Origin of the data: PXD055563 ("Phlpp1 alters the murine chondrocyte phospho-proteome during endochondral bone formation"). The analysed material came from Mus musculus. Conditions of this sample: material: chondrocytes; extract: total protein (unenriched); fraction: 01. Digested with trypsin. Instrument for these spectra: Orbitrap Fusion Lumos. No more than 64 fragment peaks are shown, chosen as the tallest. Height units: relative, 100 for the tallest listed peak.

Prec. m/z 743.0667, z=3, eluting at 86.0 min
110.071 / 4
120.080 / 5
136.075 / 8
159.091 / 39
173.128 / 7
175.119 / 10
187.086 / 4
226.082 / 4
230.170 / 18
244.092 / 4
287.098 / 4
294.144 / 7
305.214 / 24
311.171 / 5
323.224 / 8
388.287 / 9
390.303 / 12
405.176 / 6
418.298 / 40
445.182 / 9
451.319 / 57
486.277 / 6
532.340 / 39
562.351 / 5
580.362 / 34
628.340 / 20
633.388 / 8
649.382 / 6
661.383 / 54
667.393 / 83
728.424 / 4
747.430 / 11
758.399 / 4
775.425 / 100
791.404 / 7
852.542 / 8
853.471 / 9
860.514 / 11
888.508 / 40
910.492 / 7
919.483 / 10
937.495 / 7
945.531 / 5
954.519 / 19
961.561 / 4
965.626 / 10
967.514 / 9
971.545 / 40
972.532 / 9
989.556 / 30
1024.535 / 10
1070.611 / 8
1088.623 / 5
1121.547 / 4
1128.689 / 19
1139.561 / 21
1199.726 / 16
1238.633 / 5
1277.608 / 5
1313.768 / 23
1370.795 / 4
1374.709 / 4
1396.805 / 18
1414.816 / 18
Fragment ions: immonium W = 159.091, internal NE-H2O = 226.082, internal NE = 244.092, internal N[Deamidated]GGG = 287.098, whole tag = 305.214, a1 = 390.303, b1 = 418.298, y1 = 451.319, b2 = 532.340, y2-H2O = 562.351, y2 = 580.362, a3 = 633.388, y3-H2O = 649.382, b3 = 661.383, y3 = 667.393, a4 = 747.430, b4-NH3 = 758.399, b4 = 775.425, y4 = 853.471, a5 = 860.514, b5 = 888.508, y5 = 910.492, a6 = 961.561, y6 = 967.514, b6-H2O = 971.545, b6-NH3 = 972.532, b6 = 989.556, y7 = 1024.535, b7-H2O = 1070.611, b7 = 1088.623, y8-H2O = 1121.547, y8 = 1139.561, y9 = 1238.633, b11 = 1374.709
Best match: [TMTpro]-LNENLTVN[Deamidated]GGGWSEK[TMTpro]
Chance of being right: 0.99
Modifications: a TMTpro tag on the N-terminus, deamidation on N8 and a TMTpro tag on K15
Molecular formula: C85[13C]14H157N21[15N]4O32
Calculated monoisotopic mass: 2226.1778 Da
Precursor mass error: +0.2 ppm
Intensity explained: 71%
Bonds covered: 14 of 14
Protein match: Protein LYRIC (Mtdh, Q80WJ7)
Position in protein: 274-288
Precursor neutral mass: 2226.178 Da
Stretches of unproven order: none